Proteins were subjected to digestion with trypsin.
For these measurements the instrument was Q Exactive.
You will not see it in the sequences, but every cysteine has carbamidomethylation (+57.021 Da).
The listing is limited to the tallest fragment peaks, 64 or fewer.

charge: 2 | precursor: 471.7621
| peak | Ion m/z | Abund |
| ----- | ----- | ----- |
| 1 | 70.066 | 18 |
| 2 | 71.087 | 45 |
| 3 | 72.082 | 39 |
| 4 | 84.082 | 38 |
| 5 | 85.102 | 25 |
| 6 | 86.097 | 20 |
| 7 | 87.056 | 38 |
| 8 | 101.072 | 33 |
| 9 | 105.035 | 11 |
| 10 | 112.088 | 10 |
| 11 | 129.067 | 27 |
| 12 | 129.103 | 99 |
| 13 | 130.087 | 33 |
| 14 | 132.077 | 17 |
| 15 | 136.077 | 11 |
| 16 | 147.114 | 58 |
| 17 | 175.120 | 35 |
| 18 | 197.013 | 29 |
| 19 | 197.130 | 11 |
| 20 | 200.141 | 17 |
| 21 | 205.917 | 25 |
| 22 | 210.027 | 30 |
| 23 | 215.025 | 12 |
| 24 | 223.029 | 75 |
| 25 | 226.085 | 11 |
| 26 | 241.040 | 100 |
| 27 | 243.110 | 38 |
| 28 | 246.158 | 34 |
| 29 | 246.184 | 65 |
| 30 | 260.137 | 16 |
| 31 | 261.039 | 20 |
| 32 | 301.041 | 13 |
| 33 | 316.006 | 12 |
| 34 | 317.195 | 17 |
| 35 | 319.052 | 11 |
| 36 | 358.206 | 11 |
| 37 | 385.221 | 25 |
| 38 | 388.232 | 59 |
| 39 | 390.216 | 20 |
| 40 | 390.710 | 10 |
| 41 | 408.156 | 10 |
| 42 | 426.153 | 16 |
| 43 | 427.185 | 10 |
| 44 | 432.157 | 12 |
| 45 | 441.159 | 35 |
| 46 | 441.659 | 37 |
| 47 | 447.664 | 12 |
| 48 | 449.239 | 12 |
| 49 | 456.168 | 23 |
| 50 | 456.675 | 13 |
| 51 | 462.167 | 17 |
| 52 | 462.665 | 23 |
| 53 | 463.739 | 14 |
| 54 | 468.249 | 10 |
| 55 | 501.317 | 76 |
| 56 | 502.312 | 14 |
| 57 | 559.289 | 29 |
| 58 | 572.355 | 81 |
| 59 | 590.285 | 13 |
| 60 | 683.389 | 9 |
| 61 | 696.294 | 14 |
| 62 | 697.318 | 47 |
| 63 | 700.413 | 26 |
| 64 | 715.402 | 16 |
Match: GANQALAAAR (probable, 90%)
Mods: none; Chemical formula: C38H67N15O13; Share of listed intensity explained: 29%; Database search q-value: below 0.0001; Neutral mass: 941.510 Da; Residues whose order the peaks leave open: G1-A2
Fragment annotation:
175.120	y1
246.158	y2
317.195	y3
388.232	y4
501.317	y5
572.355	y6
700.413	y7
129.067	b2
243.110	b3
683.389	y7-NH3
226.085	b3-NH3
101.072	a2
86.097	immonium L/I
87.056	immonium N
112.088	immonium R-NH3